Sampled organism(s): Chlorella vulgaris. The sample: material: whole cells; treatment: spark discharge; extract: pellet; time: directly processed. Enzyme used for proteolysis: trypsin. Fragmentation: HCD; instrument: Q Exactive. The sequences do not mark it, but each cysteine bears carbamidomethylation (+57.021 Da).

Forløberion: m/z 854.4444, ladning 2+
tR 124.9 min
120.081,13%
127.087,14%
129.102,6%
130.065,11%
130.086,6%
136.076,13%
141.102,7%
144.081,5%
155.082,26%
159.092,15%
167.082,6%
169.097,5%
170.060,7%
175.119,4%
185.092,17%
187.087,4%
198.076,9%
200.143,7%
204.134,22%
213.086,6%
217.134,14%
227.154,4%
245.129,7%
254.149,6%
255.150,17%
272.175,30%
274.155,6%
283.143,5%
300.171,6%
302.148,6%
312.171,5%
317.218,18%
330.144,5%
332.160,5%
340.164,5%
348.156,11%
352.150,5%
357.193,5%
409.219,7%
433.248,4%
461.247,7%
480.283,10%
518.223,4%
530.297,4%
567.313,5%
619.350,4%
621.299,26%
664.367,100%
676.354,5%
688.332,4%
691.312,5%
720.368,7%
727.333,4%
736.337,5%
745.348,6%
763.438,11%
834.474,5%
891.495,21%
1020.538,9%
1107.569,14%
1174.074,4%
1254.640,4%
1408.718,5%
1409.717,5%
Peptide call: not identified
Measured neutral mass: 1706.874 Da